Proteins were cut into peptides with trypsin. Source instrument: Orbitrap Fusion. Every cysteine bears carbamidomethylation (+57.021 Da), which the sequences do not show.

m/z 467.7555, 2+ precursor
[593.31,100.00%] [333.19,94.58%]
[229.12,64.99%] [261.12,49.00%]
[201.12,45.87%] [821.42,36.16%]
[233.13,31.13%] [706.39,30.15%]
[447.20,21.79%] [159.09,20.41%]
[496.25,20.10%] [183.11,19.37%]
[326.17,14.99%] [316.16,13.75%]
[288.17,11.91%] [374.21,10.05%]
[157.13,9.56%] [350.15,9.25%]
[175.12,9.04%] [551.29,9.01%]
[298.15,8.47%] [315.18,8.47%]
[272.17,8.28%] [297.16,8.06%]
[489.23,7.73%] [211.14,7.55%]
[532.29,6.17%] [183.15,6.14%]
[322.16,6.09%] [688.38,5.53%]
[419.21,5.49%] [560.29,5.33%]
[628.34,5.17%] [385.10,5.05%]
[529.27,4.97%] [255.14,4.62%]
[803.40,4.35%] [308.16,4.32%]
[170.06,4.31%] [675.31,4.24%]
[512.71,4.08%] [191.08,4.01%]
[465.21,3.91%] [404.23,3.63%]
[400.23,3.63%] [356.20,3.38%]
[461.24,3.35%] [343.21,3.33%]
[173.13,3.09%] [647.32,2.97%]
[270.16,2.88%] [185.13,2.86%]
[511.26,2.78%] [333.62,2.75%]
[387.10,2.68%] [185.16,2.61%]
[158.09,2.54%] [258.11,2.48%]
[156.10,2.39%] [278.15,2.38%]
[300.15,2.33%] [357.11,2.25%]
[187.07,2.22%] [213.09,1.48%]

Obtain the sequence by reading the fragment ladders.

Precursor: m/z 467.7555; charge: 2+; neutral mass: 933.496 Da.

y series, read from the C-terminus, beginning at water plus a proton (19.018):
y2 333.19: +314.17 = a gap consistent with K + W
y3 496.25: +163.06 = Y
y4 593.31: +97.06 = P
y5 706.39: +113.08 = L/I
y6 821.42: +115.03 = D
The gap from the last y ion to the whole peptide (MH+) is 113.08, which corresponds to L/I

Result: LDLPY[gap 314.17], incomplete where a mass is shown. L stands for leucine or isoleucine, which have the same mass.

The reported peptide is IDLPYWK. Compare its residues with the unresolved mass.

WK weighs 314.174, for the gap of 314.17.
Total: 933.496 Da calculated, 933.496 Da from the precursor.

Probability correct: 99%
Matched peaks: 159.09 imm. W, 183.15 internal LP-CO, 201.12 a2+, 211.14 internal LP, 229.12 b2+, 233.13 internal PY-CO, 261.12 internal PY, 297.16 y4++, 315.18 y2-H2O+, 316.16 y2-NH3+, 322.16 internal YW-CO, 326.17 internal DLP, 333.19 y2+, 350.15 internal YW, 374.21 internal LPY, 447.20 internal PYW, 489.23 internal DLPY, 496.25 y3+, 560.29 internal LPYW, 593.31 y4+, 706.39 y5+, 821.42 y6+